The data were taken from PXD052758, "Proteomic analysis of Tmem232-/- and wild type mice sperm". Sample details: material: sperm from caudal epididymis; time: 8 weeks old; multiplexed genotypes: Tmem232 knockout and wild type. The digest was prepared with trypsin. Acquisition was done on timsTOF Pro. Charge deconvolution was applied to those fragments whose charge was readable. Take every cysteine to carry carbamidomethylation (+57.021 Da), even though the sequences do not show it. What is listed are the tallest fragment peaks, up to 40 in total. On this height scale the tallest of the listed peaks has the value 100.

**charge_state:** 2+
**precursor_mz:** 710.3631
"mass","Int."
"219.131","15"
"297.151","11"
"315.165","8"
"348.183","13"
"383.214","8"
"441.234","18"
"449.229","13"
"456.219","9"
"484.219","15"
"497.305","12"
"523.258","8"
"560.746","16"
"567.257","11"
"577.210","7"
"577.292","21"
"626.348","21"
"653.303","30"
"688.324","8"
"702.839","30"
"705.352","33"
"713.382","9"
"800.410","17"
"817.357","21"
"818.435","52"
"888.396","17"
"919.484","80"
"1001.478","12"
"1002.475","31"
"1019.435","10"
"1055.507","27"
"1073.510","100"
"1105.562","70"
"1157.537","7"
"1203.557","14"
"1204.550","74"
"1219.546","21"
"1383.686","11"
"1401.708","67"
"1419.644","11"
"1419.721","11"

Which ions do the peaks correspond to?
y3 +SNK 348.183 | y4 +T 449.229 | y5 +Q 577.292 | y6 +Q 705.352 | y7 +L 818.435 | y8 +T 919.484 | y9 +W 1105.562 | b3 +QSV 315.165 | y6-17 688.324 | b3-18 297.151 | b4-17 484.219 | b9-17 1055.507 | precursor 1419.721

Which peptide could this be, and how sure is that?
QSVWTLQQTSNK
Confidence: secure
Alternative assignments: none

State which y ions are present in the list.
y3, y4, y5, y6, y7, y8 and y9.

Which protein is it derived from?
Prominin-1 (Prom1, O54990), residues 699 to 710.

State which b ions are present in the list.
b3.

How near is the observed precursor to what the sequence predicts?
Calc. m/z 710.3650, error -2.6 ppm.